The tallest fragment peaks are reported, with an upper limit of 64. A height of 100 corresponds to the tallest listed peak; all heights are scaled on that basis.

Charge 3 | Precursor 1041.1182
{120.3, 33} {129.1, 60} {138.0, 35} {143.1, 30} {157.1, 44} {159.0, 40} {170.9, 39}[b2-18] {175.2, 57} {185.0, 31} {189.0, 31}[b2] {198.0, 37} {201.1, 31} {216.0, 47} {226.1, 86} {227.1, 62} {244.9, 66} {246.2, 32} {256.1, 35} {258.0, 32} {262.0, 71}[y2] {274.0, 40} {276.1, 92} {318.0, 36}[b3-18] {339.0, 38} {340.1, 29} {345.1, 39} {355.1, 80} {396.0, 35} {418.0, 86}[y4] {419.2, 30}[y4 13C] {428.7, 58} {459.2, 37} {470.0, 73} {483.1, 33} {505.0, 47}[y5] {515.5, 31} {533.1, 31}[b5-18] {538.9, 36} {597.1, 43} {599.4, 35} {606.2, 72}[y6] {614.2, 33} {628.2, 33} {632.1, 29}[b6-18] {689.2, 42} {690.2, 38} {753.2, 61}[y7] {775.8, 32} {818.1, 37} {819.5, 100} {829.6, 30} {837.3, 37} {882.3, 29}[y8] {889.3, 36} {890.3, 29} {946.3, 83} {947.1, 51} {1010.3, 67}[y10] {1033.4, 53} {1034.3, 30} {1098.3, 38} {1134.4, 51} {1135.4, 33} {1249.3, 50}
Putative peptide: STFQSVVSESPQEDSAEDTSGAEM(ox)TSGVSR (probable, 90%)
Formula: C124H197N35O57S
Error: +0.5 ppm
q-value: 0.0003
Protein match: Synemin (SYNM, O15061)
Neutral mass: 3120.333 Da

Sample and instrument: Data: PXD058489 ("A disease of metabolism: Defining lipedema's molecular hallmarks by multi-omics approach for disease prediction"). Origin (species): Homo sapiens. Protease: trypsin. Acquisition instrument: Orbitrap Fusion Lumos. Fragment tolerance: 0.5 m/z.